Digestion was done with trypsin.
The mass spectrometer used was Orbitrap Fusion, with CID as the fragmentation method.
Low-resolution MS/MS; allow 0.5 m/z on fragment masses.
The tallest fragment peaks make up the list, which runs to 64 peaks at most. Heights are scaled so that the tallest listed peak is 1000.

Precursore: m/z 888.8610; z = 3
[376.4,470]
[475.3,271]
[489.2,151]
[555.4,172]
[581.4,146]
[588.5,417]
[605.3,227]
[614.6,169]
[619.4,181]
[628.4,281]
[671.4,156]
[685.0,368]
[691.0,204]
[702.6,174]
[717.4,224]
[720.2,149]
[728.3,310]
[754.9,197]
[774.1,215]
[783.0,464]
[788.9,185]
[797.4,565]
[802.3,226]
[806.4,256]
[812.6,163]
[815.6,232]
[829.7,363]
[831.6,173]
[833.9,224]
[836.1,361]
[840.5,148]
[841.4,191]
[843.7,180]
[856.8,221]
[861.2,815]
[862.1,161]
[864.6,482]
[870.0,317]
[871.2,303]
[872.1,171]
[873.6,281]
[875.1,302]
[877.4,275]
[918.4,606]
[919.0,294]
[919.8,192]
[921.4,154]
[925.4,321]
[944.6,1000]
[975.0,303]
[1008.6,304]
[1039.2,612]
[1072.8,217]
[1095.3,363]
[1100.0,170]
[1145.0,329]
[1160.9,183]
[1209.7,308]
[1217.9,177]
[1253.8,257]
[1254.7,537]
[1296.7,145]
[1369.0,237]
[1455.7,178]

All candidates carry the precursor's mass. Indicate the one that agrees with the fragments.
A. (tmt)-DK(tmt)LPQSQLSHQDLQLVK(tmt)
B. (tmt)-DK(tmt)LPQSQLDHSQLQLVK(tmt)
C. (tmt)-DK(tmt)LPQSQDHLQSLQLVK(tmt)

A, (tmt)-DK(tmt)LPQSQLSHQDLQLVK(tmt). Number of matched b and y ions: 27 for A, 19 for B and 18 for C.

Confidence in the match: 99%
Fragment matches: 944.6 (y6), 861.2 (b11^2), 1039.2 (b14^2), 918.4 (b12^2), 797.4 (b10^2), 376.4 (y1), 588.5 (y3), 685.0 (b8^2), 829.7 (y5), 1145.0 (b16^2), 925.4 (y14^2), 728.3 (b9^2), 1209.7 (y8), 975.0 (b13^2), 628.4 (b7^2), 877.4 (y13^2), 475.3 (y2), 1369.0 (b8), 815.6 (b3), 605.3 (y8^2), 1072.8 (y7), 1160.9 (y16^2), 1455.7 (b9), 702.6 (b2), 812.6 (y5-NH3), 1296.7 (y9)